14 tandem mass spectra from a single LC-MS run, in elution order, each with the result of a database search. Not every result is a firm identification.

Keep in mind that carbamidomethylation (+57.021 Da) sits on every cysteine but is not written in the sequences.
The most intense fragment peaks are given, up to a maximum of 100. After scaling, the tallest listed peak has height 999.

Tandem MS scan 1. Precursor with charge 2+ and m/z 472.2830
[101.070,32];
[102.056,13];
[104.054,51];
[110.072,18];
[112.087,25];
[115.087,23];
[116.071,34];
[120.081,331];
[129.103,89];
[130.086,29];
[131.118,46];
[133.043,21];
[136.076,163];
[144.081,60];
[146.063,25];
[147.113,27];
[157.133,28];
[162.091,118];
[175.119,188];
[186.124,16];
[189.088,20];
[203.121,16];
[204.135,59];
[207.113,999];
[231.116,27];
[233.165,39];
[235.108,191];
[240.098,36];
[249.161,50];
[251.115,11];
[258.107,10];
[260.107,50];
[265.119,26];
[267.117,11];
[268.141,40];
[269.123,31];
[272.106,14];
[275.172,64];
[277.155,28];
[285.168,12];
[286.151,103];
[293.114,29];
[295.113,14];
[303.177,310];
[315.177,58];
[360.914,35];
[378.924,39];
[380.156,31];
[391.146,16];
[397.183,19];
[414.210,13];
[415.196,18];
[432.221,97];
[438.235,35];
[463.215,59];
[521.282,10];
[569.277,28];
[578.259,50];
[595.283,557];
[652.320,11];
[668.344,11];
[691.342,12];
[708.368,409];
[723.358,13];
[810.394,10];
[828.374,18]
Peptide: KNLAELAGK
Reliability: long shot, 20%
Alternatives: TALLIEGAR, long shot, 10%
The fragments do not clearly separate these candidates.
Measured neutral mass: 942.551 Da
Annotated peaks (top candidate): y1-H2O (129.10), y3 (275.17), y2 (204.14), y1-NH3 (130.09), y1 (147.11), y2-H2O (186.12), immonium E (102.06)
Probable co-eluting peptide: MSAMFAQR/2 at m/z 471.22, with y1 (175.12), y2 (303.18), y4 (521.28), y5 (652.32), y6 (723.36), y7 (810.39)

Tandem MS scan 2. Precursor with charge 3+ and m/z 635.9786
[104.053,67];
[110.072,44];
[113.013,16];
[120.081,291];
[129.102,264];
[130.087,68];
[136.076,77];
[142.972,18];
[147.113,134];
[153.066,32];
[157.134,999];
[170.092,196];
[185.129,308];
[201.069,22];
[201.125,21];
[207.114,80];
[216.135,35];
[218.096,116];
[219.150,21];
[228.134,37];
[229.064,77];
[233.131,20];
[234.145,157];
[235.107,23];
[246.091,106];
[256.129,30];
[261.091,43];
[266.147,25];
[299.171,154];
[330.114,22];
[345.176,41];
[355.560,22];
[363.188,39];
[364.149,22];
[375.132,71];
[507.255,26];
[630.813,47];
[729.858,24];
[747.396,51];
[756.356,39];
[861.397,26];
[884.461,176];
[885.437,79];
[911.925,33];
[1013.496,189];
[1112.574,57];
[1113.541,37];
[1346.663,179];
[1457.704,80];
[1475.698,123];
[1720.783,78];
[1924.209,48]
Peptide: unassigned
Measured neutral mass: 1904.914 Da
Part of the spectrum fits: AINMESFVEHREVESK/3 at m/z 635.64, with y1 (147.11), b2 (185.13), y2 (234.15), b3 (299.17), y3 (363.19), y6 (747.40), y7 (884.46), y8 (1013.50), y9 (1112.57), y11 (1346.66)

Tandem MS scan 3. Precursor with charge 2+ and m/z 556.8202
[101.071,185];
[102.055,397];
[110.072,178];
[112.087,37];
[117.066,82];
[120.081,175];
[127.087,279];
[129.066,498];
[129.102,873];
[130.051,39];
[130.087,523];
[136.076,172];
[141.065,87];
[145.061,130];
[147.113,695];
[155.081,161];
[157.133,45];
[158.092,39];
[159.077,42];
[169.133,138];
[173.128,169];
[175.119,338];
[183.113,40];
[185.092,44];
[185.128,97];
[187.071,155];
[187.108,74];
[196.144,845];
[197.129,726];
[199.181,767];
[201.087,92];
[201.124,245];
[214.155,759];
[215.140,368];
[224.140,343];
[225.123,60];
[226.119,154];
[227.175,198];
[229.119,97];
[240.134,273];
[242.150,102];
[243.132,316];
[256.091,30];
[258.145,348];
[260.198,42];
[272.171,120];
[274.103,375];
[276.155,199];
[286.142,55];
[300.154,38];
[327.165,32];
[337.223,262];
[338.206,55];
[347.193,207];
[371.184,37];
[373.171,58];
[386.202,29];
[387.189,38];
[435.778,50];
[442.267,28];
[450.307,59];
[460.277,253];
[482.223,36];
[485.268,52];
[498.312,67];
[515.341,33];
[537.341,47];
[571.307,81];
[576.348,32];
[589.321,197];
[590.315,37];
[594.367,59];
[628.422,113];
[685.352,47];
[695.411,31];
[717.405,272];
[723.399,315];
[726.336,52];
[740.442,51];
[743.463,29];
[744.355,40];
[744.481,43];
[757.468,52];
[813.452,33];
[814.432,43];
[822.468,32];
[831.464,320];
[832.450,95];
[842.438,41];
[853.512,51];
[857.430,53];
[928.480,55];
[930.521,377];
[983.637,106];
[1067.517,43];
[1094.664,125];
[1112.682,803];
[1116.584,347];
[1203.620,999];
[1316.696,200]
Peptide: none found
Measured neutral mass: 1111.626 Da
Part of the spectrum fits: QIILSGEVNKELAEK/3 at m/z 557.65, with y1 (147.11), b2 (242.15), y2 (276.16), y3 (347.19), y4 (460.28), y5 (589.32), y8 (930.52), y10 (1116.58), y11 (1203.62)

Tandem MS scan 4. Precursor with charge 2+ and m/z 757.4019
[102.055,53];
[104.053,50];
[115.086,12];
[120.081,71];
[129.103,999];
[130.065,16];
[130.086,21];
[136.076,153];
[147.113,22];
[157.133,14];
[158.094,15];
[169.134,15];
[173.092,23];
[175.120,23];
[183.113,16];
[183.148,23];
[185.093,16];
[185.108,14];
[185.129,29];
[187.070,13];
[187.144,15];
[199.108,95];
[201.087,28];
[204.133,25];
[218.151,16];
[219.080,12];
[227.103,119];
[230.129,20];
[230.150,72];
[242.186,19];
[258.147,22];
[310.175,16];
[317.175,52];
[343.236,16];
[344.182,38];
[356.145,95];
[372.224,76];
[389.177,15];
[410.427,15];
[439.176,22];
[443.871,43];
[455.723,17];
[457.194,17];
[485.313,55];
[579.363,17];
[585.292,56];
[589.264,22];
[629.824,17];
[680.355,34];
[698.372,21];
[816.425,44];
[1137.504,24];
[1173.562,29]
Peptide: not identified
Measured neutral mass: 1512.789 Da

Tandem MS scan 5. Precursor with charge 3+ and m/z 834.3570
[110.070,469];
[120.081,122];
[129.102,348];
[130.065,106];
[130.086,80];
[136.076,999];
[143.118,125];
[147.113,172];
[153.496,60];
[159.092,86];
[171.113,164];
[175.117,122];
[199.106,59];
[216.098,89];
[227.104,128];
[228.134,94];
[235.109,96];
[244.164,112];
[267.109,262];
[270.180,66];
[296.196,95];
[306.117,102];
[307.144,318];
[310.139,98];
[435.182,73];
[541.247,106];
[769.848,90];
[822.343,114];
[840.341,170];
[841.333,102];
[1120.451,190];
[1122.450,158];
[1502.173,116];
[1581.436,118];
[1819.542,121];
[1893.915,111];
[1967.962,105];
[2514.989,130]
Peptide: none found
Measured neutral mass: 2500.049 Da

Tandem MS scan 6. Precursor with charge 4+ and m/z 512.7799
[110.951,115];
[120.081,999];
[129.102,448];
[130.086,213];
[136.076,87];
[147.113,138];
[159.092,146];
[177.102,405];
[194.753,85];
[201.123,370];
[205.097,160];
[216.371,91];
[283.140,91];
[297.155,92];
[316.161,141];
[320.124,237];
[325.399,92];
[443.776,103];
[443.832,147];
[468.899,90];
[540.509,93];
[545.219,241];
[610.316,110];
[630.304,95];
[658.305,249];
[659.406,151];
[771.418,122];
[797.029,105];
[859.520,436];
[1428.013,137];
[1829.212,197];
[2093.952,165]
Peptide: DGKDEIVGFDISIAKEIAK
Reliability: very likely, 90%
Alternatives: -
Formula: C91H150N22O31
Mass error: +3.3 ppm
Share of listed intensity explained: 67%
Protein: ABC transporter, substrate-binding protein, family 3 (FUT82_03680, A0A0B7GX12)
Measured neutral mass: 2047.090 Da
Annotated peaks: immonium F (120.08), y1-H2O (129.10), y8 (859.52), int GF-CO (177.10), y2-NH3 (201.12), b6 (658.31), b5 (545.22), int GFD (320.12), y1-NH3 (130.09), int GF (205.10), y6 (659.41), y1 (147.11), a6 (630.30), b3-H2O (283.14)

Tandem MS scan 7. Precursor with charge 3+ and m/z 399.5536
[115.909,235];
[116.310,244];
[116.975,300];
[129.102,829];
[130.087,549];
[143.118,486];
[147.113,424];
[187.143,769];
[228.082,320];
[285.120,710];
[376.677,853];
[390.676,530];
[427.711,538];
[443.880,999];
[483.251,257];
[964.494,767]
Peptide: no reliable match
Measured neutral mass: 1195.639 Da

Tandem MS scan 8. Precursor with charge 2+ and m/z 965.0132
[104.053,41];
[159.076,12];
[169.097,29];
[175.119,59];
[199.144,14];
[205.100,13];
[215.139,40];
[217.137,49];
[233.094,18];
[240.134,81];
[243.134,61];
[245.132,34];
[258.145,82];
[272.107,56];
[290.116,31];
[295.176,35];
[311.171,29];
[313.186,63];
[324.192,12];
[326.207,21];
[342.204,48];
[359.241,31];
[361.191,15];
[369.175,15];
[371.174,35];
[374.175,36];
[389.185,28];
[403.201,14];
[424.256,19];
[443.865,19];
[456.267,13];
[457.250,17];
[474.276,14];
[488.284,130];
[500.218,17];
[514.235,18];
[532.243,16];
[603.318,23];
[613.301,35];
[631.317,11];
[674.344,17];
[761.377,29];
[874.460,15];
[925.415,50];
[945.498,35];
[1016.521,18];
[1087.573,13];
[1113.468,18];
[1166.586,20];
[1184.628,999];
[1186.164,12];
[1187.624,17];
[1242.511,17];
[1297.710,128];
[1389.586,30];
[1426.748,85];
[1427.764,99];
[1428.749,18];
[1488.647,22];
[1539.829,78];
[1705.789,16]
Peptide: no peptide assigned
Measured neutral mass: 1928.012 Da
Part of the spectrum fits: VGTMIELPAAALSADEIAR/2 at m/z 964.51, with y1 (175.12), b3 (258.15), y3 (359.24), b4 (389.19), y4 (488.28), y6 (674.34), y7 (761.38), y8 (874.46), y9 (945.50), y11 (1087.57), y12 (1184.63), y13 (1297.71), y14 (1426.75), y15 (1539.83)

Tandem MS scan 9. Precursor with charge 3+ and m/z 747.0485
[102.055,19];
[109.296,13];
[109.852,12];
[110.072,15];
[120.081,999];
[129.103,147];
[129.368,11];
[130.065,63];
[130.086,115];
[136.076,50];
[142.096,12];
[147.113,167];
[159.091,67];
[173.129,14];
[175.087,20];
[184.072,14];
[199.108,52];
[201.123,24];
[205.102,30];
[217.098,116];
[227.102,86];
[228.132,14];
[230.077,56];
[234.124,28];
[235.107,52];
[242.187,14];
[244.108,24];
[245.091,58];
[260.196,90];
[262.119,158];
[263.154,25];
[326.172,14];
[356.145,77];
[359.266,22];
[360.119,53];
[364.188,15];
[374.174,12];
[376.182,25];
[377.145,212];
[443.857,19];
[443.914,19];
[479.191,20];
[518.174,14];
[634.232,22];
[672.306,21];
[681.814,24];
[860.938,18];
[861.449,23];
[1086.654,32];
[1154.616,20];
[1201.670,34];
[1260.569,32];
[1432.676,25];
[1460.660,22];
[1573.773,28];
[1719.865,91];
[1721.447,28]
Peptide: no confident match
Measured neutral mass: 2238.124 Da

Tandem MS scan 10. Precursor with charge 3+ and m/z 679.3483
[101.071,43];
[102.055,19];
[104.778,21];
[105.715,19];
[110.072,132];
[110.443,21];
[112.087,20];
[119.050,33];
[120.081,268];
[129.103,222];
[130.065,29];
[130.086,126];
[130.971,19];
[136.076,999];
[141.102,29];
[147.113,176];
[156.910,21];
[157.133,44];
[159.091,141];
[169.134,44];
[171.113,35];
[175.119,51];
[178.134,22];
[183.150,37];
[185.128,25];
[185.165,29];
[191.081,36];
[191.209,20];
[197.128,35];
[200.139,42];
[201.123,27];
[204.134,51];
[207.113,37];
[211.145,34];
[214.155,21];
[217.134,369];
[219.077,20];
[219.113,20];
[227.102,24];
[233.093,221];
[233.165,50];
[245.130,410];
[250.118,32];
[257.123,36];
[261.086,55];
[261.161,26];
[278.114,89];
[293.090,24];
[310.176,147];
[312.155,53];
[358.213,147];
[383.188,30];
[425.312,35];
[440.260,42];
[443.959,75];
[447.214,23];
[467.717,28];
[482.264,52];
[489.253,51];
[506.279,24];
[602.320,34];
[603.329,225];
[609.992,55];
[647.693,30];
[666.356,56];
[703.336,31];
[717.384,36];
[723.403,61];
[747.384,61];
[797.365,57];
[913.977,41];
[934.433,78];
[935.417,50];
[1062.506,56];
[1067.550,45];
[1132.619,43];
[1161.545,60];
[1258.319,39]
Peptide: not identified
Measured neutral mass: 2035.023 Da

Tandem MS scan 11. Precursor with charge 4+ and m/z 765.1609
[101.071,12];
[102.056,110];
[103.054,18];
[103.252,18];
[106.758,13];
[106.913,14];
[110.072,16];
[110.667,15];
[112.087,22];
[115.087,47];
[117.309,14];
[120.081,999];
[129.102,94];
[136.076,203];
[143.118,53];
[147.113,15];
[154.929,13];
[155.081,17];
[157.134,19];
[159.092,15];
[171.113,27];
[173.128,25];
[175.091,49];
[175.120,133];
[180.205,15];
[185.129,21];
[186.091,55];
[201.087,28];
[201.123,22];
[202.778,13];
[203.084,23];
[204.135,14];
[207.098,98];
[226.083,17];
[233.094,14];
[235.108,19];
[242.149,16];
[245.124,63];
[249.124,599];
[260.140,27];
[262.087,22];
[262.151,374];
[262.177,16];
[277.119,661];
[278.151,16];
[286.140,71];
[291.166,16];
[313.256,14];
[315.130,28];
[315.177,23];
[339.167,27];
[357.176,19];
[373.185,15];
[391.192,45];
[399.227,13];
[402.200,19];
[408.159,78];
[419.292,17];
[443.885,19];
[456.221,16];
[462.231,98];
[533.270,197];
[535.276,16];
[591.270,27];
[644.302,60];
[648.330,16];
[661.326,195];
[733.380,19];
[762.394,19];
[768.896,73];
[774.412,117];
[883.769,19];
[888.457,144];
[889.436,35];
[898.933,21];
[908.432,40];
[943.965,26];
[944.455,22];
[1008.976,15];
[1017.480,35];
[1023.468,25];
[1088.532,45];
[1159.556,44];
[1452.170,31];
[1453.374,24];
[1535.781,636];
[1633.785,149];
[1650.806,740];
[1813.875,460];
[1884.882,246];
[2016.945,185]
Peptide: no confident match
Measured neutral mass: 3056.614 Da
Part of the spectrum fits: M(ox)NYTVIGLDIAAENLQAAESR/3 at m/z 765.72, with y1 (175.12), b2 (262.09), y2 (262.15), y3 (391.19), y4 (462.23), y5 (533.27), y6 (661.33), y7 (774.41), y8 (888.46), y10 (1088.53)

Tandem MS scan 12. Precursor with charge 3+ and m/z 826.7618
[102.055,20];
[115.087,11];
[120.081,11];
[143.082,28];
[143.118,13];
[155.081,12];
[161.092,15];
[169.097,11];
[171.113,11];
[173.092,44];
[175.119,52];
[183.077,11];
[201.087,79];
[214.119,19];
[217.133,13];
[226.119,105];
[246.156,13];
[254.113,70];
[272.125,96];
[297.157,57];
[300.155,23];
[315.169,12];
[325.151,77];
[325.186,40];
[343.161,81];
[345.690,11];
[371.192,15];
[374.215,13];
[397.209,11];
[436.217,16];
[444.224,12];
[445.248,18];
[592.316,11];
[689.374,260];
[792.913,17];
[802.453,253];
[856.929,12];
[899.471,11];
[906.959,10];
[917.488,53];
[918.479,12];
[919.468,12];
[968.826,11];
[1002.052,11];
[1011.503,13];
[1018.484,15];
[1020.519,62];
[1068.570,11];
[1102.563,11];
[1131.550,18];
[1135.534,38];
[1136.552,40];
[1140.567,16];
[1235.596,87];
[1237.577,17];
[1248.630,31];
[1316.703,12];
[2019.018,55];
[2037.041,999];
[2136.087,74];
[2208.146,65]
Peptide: unknown
Measured neutral mass: 2477.264 Da

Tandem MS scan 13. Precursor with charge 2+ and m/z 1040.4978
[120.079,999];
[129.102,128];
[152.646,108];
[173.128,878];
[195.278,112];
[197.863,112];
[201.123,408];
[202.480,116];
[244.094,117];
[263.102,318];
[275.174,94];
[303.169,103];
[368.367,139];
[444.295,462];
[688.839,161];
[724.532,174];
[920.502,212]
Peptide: SIFDFFNECGITNIFQK
Reliability: toss-up, 45%
Alternatives: -
Measured neutral mass: 2078.981 Da
Annotated peaks: immonium F (120.08), a2 (173.13), b2 (201.12), int FD (263.10), y1-H2O (129.10), int NE (244.09), y2 (275.17)

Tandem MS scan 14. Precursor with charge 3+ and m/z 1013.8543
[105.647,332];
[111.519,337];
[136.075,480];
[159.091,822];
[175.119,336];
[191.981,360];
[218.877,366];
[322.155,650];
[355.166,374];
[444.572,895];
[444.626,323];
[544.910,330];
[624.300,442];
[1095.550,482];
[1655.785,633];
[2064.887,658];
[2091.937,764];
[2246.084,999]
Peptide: no reliable match
Measured neutral mass: 3038.541 Da

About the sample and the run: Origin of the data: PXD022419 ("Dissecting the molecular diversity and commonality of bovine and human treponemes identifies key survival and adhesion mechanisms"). The protease used was trypsin. Data were collected on Q Exactive.